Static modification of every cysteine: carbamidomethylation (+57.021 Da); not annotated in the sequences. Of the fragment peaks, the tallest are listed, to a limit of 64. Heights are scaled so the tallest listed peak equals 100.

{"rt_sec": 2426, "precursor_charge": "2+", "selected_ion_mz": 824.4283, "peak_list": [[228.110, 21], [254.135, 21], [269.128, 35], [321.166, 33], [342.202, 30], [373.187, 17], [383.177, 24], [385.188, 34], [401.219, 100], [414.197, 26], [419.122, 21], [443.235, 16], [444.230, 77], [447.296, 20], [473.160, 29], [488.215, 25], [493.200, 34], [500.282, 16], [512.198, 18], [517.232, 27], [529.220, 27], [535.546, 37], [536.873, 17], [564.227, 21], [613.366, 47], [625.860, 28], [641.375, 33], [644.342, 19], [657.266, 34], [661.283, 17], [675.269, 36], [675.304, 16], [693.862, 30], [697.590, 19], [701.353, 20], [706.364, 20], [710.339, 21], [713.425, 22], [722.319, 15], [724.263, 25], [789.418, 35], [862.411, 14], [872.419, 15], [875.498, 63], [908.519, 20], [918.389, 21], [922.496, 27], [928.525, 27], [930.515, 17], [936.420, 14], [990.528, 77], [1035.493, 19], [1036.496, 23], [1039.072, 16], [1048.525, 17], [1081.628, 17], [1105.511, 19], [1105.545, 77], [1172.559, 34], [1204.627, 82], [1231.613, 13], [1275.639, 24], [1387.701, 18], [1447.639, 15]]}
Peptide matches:
* LMQAVDDYVLVPER (confidence 0.99)
PTMs: none | Formula: C73H118N18O23S | Mass error: +5.0 ppm | Share of listed intensity explained: 39% | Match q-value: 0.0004 | Order not shown by the fragments: L1-Q3, P12-R14
Assignments: {"b3": 373.187, "y3": 401.219, "int QAVD": 414.197, "b4": 444.230, "y4": 500.282, "y5": 613.366, "y12-17^2": 693.862, "y7": 875.498, "b8-18": 918.389, "b8": 936.420, "y8": 990.528, "b9": 1035.493, "b9+i": 1036.496, "y9": 1105.545, "y10": 1204.627, "y11": 1275.639}

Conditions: This one is from Chlamydomonas reinhardtii. The study asks how mitochondrial complex I, including the ferredoxin bridge and carbonic anhydrase domain, is assembled in Chlamydomonas reinhardtii, focusing on the assembly factor NDUFAF3. Mitochondria from a strain with C-terminally 3xFLAG-tagged NDUFAF3 were used for anti-FLAG immunoprecipitations, compared with wild-type mitochondria. Protein G immunoprecipitations with or without TYKY antibodies were also run, and interacting proteins were identified by mass spectrometry. Conditions of this sample: material: purified mitochondria; extract: immunoprecipitation eluate. Digest: trypsin. The data come from Q Exactive.